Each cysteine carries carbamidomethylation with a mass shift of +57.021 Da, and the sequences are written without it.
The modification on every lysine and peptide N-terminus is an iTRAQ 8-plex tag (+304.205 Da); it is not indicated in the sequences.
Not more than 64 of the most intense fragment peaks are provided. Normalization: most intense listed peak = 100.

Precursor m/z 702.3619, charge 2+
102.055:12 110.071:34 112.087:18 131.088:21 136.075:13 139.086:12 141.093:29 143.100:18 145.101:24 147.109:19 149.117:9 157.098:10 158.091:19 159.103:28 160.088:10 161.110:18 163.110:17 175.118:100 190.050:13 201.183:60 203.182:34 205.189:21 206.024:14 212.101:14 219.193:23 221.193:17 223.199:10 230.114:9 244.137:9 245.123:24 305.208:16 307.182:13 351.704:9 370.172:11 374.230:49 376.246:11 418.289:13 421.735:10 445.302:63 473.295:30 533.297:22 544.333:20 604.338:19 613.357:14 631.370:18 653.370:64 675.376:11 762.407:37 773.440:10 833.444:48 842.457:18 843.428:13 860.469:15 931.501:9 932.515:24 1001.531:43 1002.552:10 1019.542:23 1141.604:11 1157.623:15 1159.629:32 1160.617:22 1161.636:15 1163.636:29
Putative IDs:
#1 S(+79.97)VASAASALSR 99%
Modified residues: phosphorylation on S1
Elemental formula: C48[13C]7H99N17[15N]O22P
Theoretical neutral mass: 1402.7124 Da
Precursor mass error: -2.3 ppm
Explained intensity: 34%
Backbone bonds with an ion: 7 of 10
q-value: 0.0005
Taxon: Phaeodactylum tricornutum
Observed mass: 1402.709 Da
Annotation:
102.055 12 ?
110.071 34 ?
112.087 18 R-NH3 immonium
131.088 21 ?
136.075 13 ?
139.086 12 ?
141.093 29 ?
143.100 18 ?
145.101 24 ?
147.109 19 ?
149.117 9 ?
157.098 10 ?
158.091 19 y1-NH3
159.103 28 ?
160.088 10 ?
161.110 18 ?
163.110 17 ?
175.118 100 y1
190.050 13 ?
201.183 60 ?
203.182 34 ?
205.189 21 ?
206.024 14 ?
212.101 14 internal-ASA-H2O
219.193 23 ?
221.193 17 ?
223.199 10 ?
230.114 9 internal-ASA
244.137 9 y2-H2O
245.123 24 y2-NH3
305.208 16 ?
307.182 13 ?
351.704 9 ?
370.172 11 ?
374.230 49 ?
376.246 11 ?
418.289 13 ?
421.735 10 ?
445.302 63 ?
473.295 30 ?
533.297 22 y5
544.333 20 b3-H3PO4
604.338 19 y6
613.357 14 ?
631.370 18 b4-H3PO4
653.370 64 precursor-H3PO4++
675.376 11 y7
762.407 37 y8
773.440 10 b6-H3PO4
833.444 48 y9
842.457 18 ?
843.428 13 ?
860.469 15 b7-H3PO4
931.501 9 ?
932.515 24 y10
1001.531 43 ?
1002.552 10 ?
1019.542 23 ?
1141.604 11 ?
1157.623 15 ?
1159.629 32 ?
1160.617 22 ?
1161.636 15 ?
1163.636 29 ?

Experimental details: Source organism: Phaeodactylum tricornutum. Recorded for this sample: material: cells. The enzyme used for digestion was trypsin. The mass spectrometer was LTQ Orbitrap Velos.